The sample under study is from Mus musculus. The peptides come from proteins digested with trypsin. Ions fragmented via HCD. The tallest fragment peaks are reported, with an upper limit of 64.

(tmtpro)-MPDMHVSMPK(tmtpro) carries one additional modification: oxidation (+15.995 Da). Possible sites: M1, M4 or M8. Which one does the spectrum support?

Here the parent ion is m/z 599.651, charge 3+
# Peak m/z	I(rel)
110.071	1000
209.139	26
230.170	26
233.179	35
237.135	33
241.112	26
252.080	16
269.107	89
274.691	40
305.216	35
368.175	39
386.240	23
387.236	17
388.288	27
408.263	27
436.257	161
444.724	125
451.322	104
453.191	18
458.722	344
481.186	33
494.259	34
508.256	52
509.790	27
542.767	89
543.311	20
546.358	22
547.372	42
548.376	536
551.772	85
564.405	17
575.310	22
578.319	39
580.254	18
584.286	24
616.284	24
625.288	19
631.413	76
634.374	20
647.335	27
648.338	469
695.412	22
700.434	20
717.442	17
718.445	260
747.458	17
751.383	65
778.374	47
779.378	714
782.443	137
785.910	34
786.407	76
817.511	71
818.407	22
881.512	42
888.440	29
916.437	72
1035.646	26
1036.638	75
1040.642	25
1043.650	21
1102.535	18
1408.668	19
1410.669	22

The peptide is (tmtpro)-MPDMHVSM(ox)PK(tmtpro); the site is M8. ion(s): b5^2 at 458.722, b4 at 779.378 and y4 at 782.443 | fits: M8 | does not fit: M4. A modification at M8 accounts for b5^2 at 458.722, b3 at 648.338 and b4 at 779.378, whereas one at M1 does not.

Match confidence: 0.99
Ion assignments: [(110.07, "immonium H"), (209.14, "HV-28 internal"), (237.14, "HV internal"), (241.11, "MH-28 internal"), (269.11, "MH internal"), (274.69, "y2^2"), (305.22, "cleaved tag"), (368.18, "MHV internal"), (408.26, "a1"), (436.26, "b1"), (451.32, "y1"), (458.72, "b5^2"), (481.19, "PDMH internal"), (508.26, "b6^2"), (509.79, "y6^2"), (542.77, "b7-18^2"), (543.31, "y7-64^2"), (548.38, "y2"), (551.77, "b7^2"), (575.31, "y7^2"), (578.32, "parent-64^3"), (580.25, "PDMHV internal"), (616.28, "b8-18^2"), (625.29, "b8^2"), (631.41, "y3-64"), (648.34, "b3"), (695.41, "y3"), (718.45, "y4-64"), (751.38, "a4"), (779.38, "b4"), (782.44, "y4"), (817.51, "y5-64"), (881.51, "y5"), (888.44, "a5"), (916.44, "b5"), (1102.54, "b7")]